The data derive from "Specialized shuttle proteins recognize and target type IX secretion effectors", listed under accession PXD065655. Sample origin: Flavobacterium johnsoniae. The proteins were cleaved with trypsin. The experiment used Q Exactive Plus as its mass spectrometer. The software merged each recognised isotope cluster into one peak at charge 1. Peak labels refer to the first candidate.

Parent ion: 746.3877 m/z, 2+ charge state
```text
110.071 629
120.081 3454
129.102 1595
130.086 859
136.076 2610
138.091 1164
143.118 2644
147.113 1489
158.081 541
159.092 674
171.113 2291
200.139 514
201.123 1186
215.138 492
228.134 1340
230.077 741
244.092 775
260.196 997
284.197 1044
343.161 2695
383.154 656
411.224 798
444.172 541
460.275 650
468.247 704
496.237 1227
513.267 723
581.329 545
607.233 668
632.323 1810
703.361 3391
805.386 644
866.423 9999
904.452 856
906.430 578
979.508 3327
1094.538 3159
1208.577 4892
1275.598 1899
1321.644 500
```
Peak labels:
y1 +K	147.11
y2 +I	260.20
y4 +AE	460.28
y5 +D[Carbamidomethyl]	632.32
y6 +A	703.36
y7 +Y	866.42
y8 +I	979.51
y9 +D	1094.54
y10 +N	1208.58
b2 +GL	171.11
b3 +L	284.20
b5 +ND	513.27
y1-H2O	129.10
y1-NH3	130.09
b5-NH3	496.24
a2	143.12
int LN-CO	200.14
int LN	228.13
int ND	230.08
int AD[Carbamidomethyl]	244.09
int LND	343.16
int AD[Carbamidomethyl]AE	444.17
imm(Y)	136.08
Leading candidate: GLLNDIYAD[Carbamidomethyl]AEIK, probability 85%
Precursor mass error: -0.6 ppm; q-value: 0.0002